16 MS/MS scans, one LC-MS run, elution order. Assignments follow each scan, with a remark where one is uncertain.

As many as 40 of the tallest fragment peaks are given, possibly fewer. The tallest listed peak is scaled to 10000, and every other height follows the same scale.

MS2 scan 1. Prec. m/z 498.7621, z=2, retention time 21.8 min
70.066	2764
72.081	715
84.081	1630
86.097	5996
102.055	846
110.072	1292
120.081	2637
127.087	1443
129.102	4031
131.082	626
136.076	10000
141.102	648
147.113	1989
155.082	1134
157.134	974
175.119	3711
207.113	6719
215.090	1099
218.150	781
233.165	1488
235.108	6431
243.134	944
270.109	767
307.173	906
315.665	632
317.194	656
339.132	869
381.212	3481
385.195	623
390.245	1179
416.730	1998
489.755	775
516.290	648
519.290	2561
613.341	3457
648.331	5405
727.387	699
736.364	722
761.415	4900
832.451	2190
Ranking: {"YAIEESKR picked at isotope +1": "high"}
Peak identities: imm K-NH3 at 84.081 | imm L/I at 86.097 | imm E at 102.055 | imm Y at 136.076 | y(1) at 175.119 | a(2) at 207.113 | b(2) at 235.108 | int(IE) at 243.134 | y(5)-H2O(2+) at 315.665 | y(6)(2+) at 381.212 | y(3) at 390.245 | y(7)(2+) at 416.730 | y(4) at 519.290 | y(5) at 648.331 | y(6) at 761.415 | y(7) at 832.451

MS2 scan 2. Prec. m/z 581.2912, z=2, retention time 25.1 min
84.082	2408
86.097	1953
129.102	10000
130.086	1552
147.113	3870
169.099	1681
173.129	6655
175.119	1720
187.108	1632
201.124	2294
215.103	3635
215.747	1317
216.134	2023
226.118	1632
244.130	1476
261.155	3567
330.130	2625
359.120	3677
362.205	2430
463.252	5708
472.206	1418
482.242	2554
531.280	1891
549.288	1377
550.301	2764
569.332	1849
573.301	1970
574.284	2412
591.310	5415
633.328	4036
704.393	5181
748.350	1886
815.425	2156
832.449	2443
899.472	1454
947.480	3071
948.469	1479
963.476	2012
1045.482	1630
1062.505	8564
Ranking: {"VN(+0.98)DQLQTTNK": "high"}
Peak identities: imm K-NH3 at 84.082 | imm L/I at 86.097 | y(1)-H2O at 129.102 | y(1)-NH3 at 130.086 | y(1) at 147.113 | a(2) at 187.108 | b(2) at 215.103 | y(2)-NH3 at 244.130 | y(2) at 261.155 | b(3) at 330.130 | int(N(+0.98)DQ) at 359.120 | y(3) at 362.205 | y(4) at 463.252 | int(N(+0.98)DQL) at 472.206 | y(5)-H2O at 573.301 | y(5)-NH3 at 574.284 | y(5) at 591.310 | y(6) at 704.393 | y(7)-NH3 at 815.425 | y(7) at 832.449 | y(8) at 947.480 | y(9)-NH3 at 1045.482 | y(9) at 1062.505

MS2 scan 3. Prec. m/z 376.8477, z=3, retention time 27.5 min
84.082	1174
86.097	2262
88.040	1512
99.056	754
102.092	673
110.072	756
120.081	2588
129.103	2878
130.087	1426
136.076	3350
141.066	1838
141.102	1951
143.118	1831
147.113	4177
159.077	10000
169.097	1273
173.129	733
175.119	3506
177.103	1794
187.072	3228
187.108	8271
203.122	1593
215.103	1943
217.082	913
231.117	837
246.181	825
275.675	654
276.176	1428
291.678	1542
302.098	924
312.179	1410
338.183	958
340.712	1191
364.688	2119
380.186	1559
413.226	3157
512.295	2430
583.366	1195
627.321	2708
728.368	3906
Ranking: {"DADVTDVTHR": "high"}
Peak identities: a(1) at 88.040 | imm H at 110.072 | a(2) at 159.077 | y(1) at 175.119 | b(2) at 187.072 | int(DV-CO) at 187.108 | int(DV) at 215.103 | int(TD) at 217.082 | b(3) at 302.098 | y(2) at 312.179 | int(VTH) at 338.183 | y(6)(2+) at 364.688 | y(3) at 413.226 | y(4) at 512.295 | y(5) at 627.321 | y(6) at 728.368

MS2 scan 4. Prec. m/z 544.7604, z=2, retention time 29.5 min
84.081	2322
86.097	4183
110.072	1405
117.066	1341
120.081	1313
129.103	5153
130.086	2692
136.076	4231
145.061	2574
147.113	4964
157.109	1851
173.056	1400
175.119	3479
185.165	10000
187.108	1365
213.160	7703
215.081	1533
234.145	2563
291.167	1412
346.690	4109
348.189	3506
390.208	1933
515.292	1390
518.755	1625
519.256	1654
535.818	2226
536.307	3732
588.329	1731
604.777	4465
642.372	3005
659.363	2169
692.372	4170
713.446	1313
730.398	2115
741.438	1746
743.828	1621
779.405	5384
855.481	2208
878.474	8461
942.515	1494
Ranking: {"DGGEAAYLHR": "fairly high"}
Peak identities: imm L/I at 86.097 | imm H at 110.072 | imm Y at 136.076 | a(2) at 145.061 | y(1)-H2O at 157.109 | b(2) at 173.056 | y(1) at 175.119 | y(4) at 588.329 | y(5) at 659.363 | y(6) at 730.398

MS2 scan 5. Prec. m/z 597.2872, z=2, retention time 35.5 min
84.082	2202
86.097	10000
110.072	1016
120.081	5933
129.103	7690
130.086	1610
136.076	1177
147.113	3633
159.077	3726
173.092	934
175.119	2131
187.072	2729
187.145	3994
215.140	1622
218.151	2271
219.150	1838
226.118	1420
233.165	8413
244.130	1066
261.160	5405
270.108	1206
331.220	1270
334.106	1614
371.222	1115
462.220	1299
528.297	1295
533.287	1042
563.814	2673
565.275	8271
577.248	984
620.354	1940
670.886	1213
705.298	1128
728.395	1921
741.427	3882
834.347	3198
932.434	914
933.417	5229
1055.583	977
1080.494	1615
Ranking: {"IFVEQDGQ(+0.98)EK": "fairly high"}
Peak identities: imm K-NH3 at 84.082 | imm L/I at 86.097 | imm F at 120.081 | y(1)-H2O at 129.103 | y(1)-NH3 at 130.086 | y(1) at 147.113 | int(GQ(+0.98)-CO) at 159.077 | int(GQ(+0.98)) at 187.072 | a(2) at 233.165 | b(2) at 261.160 | y(4) at 462.220 | y(5) at 577.248 | y(7) at 834.347 | y(8) at 933.417 | y(9) at 1080.494

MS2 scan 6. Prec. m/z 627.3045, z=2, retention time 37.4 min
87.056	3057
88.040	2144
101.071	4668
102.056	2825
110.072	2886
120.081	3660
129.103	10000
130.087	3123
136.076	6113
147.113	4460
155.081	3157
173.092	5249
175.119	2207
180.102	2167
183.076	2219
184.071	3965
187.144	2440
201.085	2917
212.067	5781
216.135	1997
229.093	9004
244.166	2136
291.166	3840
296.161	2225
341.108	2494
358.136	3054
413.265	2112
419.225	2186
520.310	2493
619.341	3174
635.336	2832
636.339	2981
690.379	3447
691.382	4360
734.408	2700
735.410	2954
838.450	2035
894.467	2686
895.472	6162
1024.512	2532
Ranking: {"NNEGFASLQGSK picked at isotope +2": "high"}
Peak identities: a(1) at 87.056 | imm Q at 101.071 | imm E at 102.056 | imm F at 120.081 | y(1)-H2O at 129.103 | y(1)-NH3 at 130.087 | y(1) at 147.113 | b(2)-NH3 at 212.067 | y(2)-H2O at 216.135 | b(2) at 229.093 | y(3) at 291.166 | b(3)-NH3 at 341.108 | b(3) at 358.136 | y(4) at 419.225 | y(6) at 619.341 | y(7) at 690.379 | y(7) iso1 at 691.382 | y(9) at 894.467 | y(9) iso1 at 895.472

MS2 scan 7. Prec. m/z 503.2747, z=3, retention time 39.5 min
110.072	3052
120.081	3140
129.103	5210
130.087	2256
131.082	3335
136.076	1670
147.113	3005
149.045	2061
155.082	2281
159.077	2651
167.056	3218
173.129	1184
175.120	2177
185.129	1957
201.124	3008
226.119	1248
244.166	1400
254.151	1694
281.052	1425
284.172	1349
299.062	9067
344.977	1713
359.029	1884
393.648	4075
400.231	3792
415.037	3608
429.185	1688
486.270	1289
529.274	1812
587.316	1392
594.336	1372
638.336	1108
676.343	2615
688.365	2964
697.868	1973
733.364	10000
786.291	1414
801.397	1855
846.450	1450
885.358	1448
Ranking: {"LSKGAHIYFC(+71.04)GLK": "medium"}
Peak identities: imm H at 110.072 | imm F at 120.081 | y(1)-H2O at 129.103 | y(1)-NH3 at 130.087 | imm Y at 136.076 | y(1) at 147.113 | a(2) at 173.129 | b(2) at 201.124 | b(6) at 594.336 | y(5) at 638.336 | y(12)(2+) at 697.868 | y(6) at 801.397

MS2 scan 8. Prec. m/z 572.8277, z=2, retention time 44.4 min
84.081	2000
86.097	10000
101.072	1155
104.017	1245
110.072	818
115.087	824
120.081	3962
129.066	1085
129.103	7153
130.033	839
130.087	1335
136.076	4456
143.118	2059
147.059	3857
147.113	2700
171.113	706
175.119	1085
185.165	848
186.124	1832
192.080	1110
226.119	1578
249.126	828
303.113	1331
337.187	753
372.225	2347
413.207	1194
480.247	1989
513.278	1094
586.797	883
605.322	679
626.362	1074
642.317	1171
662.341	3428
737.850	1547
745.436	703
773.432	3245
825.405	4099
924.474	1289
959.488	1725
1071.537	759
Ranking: {"K(+14.02)GNFKPSPAGK": "very low"}
Peak identities: imm K-NH3 at 84.081 | imm F at 120.081 | y(1)-H2O at 129.103 | y(1)-NH3 at 130.087 | y(1) at 147.113 | y(2)-H2O at 186.124 | y(4) at 372.225 | a(7) at 745.436 | b(7) at 773.432

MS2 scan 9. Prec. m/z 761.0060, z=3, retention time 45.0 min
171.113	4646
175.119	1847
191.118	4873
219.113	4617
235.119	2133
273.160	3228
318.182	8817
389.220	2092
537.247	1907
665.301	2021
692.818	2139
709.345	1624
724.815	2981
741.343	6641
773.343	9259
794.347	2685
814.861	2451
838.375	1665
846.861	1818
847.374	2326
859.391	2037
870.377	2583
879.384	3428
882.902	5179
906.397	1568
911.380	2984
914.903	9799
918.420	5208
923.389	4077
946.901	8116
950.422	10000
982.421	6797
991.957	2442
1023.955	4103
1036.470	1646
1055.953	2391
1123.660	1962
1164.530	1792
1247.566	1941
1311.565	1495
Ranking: {"GLFAAEMPHM(+31.99)QIEEQSM(+15.99)GAR": "low", "GLFAAEM(+31.99)PHMQIEEQSM(+15.99)GAR": "low"}
Peak identities, assuming the first: b(2) at 171.113 | y(1) at 175.119 | b(3) at 318.182 | b(4) at 389.220 | y(5) at 537.247 | y(6) at 665.301 | y(7) at 794.347 | y(14)-CH4SO(2+) at 814.861 | y(14)(2+) at 846.861 | y(8)-CH4SO at 859.391 | y(15)-CH4SO(2+) at 879.384 | y(15)(2+) at 911.380 | y(16)-CH4SO(2+) at 914.903 | y(8) at 923.389 | y(16)(2+) at 946.901 | y(17)-CH4SO(2+) at 950.422 | y(17)(2+) at 982.421 | y(18)-CH4SO(2+) at 1023.955 | y(9) at 1036.470 | y(18)(2+) at 1055.953 | y(10) at 1164.530

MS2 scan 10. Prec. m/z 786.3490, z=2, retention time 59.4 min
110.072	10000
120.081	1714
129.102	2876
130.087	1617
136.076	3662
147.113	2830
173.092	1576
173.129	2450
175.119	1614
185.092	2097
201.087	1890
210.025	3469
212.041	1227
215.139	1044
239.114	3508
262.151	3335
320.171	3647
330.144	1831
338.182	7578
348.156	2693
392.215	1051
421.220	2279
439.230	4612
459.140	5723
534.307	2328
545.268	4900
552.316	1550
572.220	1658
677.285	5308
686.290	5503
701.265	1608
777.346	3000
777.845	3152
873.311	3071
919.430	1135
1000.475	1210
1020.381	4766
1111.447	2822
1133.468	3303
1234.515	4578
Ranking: {"PSYLGC(+57.02)FSDPADSR": "medium"}
Peak identities: imm F at 120.081 | imm Y at 136.076 | y(1) at 175.119 | b(2) at 185.092 | y(2) at 262.151 | b(3)-H2O at 330.144 | b(3) at 348.156 | y(5) at 545.268 | parent-H2O(2+) at 777.346 | parent-H2O(2+) iso1 at 777.845 | y(10) at 1111.447

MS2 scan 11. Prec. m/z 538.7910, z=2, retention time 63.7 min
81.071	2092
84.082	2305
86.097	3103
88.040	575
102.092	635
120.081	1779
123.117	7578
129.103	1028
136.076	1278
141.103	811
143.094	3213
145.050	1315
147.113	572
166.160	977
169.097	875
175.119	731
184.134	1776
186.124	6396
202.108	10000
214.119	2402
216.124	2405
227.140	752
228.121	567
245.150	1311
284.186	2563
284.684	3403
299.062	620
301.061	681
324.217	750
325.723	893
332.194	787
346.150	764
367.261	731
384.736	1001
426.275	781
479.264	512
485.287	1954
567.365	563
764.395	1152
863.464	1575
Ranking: {"NVVGDLFGAGK": "fairly high"}
Peak identities: imm K-NH3 at 84.082 | imm L/I at 86.097 | imm D at 88.040 | imm F at 120.081 | y(1)-H2O at 129.103 | y(1) at 147.113 | a(2) at 186.124 | b(2) at 214.119 | y(4) at 332.194 | y(5) at 479.264 | y(8) at 764.395 | y(9) at 863.464

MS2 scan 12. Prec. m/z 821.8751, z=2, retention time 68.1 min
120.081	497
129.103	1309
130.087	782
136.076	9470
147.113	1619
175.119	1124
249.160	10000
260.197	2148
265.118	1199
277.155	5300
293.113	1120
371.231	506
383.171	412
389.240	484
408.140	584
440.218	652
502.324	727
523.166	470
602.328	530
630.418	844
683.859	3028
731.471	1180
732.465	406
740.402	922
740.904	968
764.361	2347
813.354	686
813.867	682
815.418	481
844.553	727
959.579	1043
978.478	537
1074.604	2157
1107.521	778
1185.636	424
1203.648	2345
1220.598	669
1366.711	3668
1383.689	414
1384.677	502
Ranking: unknown

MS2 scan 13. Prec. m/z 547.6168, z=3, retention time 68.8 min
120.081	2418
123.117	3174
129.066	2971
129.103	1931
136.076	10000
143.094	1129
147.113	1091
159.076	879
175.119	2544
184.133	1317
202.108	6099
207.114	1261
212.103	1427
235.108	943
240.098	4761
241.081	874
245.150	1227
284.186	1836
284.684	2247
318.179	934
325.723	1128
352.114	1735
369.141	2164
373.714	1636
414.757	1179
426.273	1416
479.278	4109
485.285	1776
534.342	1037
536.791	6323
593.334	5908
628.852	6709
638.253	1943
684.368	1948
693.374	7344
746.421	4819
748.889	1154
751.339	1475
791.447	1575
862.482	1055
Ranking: none found

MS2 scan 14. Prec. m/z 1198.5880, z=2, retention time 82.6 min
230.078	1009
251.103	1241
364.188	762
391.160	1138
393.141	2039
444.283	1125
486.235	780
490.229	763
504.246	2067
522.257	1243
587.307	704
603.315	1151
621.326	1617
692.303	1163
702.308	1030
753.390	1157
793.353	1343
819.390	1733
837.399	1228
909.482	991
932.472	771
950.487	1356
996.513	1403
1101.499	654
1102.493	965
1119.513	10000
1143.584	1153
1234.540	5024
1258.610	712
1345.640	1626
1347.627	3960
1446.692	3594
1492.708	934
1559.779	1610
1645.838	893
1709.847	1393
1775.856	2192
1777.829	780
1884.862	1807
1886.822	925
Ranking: {"SYISAVSEIVLDPTQTC(+71.04)EGNAK": "medium"}
Peak identities: b(2) at 251.103 | b(3) at 364.188 | b(5)-H2O at 504.246 | b(5) at 522.257 | b(6)-H2O at 603.315 | b(6) at 621.326 | y(6) at 692.303 | y(7) at 793.353 | b(8)-H2O at 819.390 | b(8) at 837.399 | b(9)-H2O at 932.472 | b(9) at 950.487 | y(10)-H2O at 1101.499 | y(10)-NH3 at 1102.493 | y(10) at 1119.513 | y(11) at 1234.540 | y(12) at 1347.627 | y(13) at 1446.692 | y(14) at 1559.779 | y(16) at 1775.856

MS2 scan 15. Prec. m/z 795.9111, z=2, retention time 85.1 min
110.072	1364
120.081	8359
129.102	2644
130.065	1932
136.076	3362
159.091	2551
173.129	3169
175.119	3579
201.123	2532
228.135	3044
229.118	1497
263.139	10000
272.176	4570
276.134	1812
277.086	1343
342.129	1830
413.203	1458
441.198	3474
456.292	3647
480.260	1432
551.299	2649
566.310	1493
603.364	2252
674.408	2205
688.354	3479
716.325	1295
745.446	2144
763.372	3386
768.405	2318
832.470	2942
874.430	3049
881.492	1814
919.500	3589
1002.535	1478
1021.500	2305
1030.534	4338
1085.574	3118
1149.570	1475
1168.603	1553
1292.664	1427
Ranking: {"INNYGFITTPFFR picked at isotope +1": "high"}
Peak identities: imm F at 120.081 | imm Y at 136.076 | y(1) at 175.119 | b(2) at 228.135 | y(4) at 566.310 | y(6) at 768.405 | y(7) at 881.492 | y(9) at 1085.574

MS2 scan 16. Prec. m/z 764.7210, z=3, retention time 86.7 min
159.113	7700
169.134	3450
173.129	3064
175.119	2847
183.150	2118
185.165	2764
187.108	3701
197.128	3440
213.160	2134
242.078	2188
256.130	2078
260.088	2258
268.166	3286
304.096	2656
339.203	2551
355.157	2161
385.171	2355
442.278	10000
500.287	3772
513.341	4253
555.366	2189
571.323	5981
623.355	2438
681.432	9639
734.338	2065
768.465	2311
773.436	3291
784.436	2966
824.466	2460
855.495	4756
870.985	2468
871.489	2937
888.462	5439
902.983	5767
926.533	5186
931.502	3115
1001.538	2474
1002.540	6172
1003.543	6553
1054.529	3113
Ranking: {"VLDSIADANN(+0.98)YIAFNVAPVER": "low", "VLDSIADAN(+0.98)NYIAFNVAPVER": "low"}
Peak identities, assuming the first: y(1) at 175.119 | a(2) at 185.165 | b(2) at 213.160 | y(4) at 500.287 | y(5) at 571.323 | y(7) at 784.436 | y(8) at 931.502 | y(9) at 1002.540 | y(9) iso1 at 1003.543

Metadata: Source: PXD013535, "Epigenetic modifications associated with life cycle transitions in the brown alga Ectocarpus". Species of origin: Ectocarpus siliculosus. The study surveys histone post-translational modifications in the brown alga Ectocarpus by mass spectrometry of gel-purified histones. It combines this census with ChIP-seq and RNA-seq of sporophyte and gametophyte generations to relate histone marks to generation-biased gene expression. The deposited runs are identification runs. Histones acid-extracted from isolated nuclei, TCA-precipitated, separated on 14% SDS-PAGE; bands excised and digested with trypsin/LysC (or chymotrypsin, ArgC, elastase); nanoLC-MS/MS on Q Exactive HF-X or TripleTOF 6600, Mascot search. The sample: strain: Ec32; material: histones from isolated nuclei; extract: acid-extracted histones, SDS-PAGE gel band, protease digest. The enzyme used for digestion was trypsin. Setup: Q Exactive HF-X, HCD.